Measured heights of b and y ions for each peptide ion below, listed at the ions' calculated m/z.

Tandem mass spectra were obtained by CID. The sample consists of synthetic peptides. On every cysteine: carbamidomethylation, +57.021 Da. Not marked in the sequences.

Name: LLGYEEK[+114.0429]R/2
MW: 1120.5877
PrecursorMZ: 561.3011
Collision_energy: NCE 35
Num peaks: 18
175.119 50 y(1)
227.175 190 b(2)
284.197 80 b(3)
338.175 10 y(4)++
417.257 210 y(2)
419.706 210 y(5)++
447.260 110 b(4)
448.217 639 y(6)++
474.245 10 b(7)++
504.759 549 y(7)++
546.299 210 y(3)
576.303 40 b(5)
675.342 340 y(4)
705.345 90 b(6)
838.405 140 y(5)
895.427 999 y(6)
947.483 90 b(7)
1008.511 30 y(7)

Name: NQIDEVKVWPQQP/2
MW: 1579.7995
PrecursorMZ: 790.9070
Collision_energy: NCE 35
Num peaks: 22
243.109 20 b(2)
244.129 20 y(2)
356.193 40 b(3)
414.217 30 b(7)++
469.241 659 y(4)
471.220 30 b(4)
600.262 30 b(5)
655.320 280 y(5)
669.346 30 b(11)++
699.331 120 b(6)
733.375 859 b(12)++
754.388 60 y(6)
827.426 30 b(7)
882.483 130 y(7)
926.494 290 b(8)
981.552 40 y(8)
1110.594 30 y(9)
1112.573 999 b(9)
1209.626 20 b(10)
1225.621 50 y(10)
1337.685 80 b(11)
1338.705 90 y(11)

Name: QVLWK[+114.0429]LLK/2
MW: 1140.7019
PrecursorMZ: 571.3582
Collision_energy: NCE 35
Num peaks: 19
228.134 320 b(2)
260.197 460 y(2)
308.213 30 y(4)++
341.218 310 b(3)
373.281 639 y(3)
385.221 120 b(5)++
401.253 509 y(5)++
441.763 280 b(6)++
457.795 979 y(6)++
498.305 250 b(7)++
507.329 430 y(7)++
527.298 869 b(4)
615.419 999 y(4)
769.436 250 b(5)
801.498 919 y(5)
882.520 270 b(6)
914.582 869 y(6)
995.604 460 b(7)
1013.651 230 y(7)

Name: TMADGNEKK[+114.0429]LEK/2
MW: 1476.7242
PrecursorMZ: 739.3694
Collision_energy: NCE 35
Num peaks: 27
233.095 70 b(2)
276.155 70 y(2)
304.133 50 b(3)
389.239 120 y(3)
419.159 120 b(4)
501.783 40 y(7)++
530.293 739 y(8)++
545.253 10 b(9)++
587.807 330 y(9)++
590.224 40 b(6)
601.795 40 b(10)++
623.325 999 y(10)++
631.377 230 y(4)
666.317 180 b(11)++
688.846 180 y(11)++
719.266 70 b(7)
759.472 230 y(5)
847.361 30 b(8)
888.515 100 y(6)
1002.558 50 y(7)
1059.579 519 y(8)
1089.499 80 b(9)
1174.606 140 y(9)
1202.583 170 b(10)
1245.643 230 y(10)
1331.626 170 b(11)
1376.684 10 y(11)

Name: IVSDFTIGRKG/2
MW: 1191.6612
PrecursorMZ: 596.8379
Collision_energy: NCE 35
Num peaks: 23
204.134 30 y(2)
213.160 130 b(2)
300.192 40 b(3)
316.198 10 y(6)++
360.235 40 y(3)
389.732 130 y(7)++
415.219 120 b(4)
417.257 300 y(4)
447.246 80 y(8)++
490.762 999 y(9)++
495.274 20 b(9)++
530.341 210 y(5)
540.296 370 y(10)++
559.322 549 b(10)++
562.287 100 b(5)
631.389 290 y(6)
663.335 30 b(6)
776.419 20 b(7)
778.457 390 y(7)
893.484 100 y(8)
980.516 579 y(9)
989.541 80 b(9)
1079.584 30 y(10)

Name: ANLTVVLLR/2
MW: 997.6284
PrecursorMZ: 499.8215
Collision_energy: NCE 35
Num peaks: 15
175.119 130 y(1)
186.087 290 b(2)
288.203 360 y(2)
299.171 280 b(3)
300.216 30 y(5)++
400.219 250 b(4)
401.287 360 y(3)
407.281 70 y(7)++
464.303 190 y(8)++
598.356 110 b(6)
599.424 779 y(5)
700.472 999 y(6)
711.440 180 b(7)
813.556 420 y(7)
824.524 100 b(8)

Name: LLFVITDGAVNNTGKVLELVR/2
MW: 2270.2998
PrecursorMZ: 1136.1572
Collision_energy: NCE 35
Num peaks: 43
374.244 90 b(3)
387.271 50 y(3)
473.312 120 b(4)
516.314 80 y(4)
586.396 80 b(5)
629.398 150 y(5)
671.396 70 y(12)++
687.444 30 b(6)
728.466 180 y(6)
735.425 230 y(14)++
772.428 20 b(15)++
792.939 20 y(15)++
802.471 120 b(7)
843.463 150 y(16)++
856.561 50 y(7)
859.492 40 b(8)
900.005 190 y(17)++
913.583 210 y(8)
930.529 120 b(9)
949.539 130 y(18)++
999.567 10 b(19)++
1014.631 190 y(9)
1023.073 170 y(19)++
1029.598 120 b(10)
1049.101 20 b(20)++
1079.615 40 y(20)++
1128.674 280 y(10)
1143.641 10 b(11)
1242.716 599 y(11)
1257.684 20 b(12)
1341.785 390 y(12)
1358.731 30 b(13)
1412.822 110 y(13)
1469.844 999 y(14)
1543.848 20 b(15)
1584.870 240 y(15)
1642.916 110 b(16)
1685.918 380 y(16)
1756.000 40 b(17)
1799.002 170 y(17)
1885.043 40 b(18)
1898.071 20 y(18)
1998.127 10 b(19)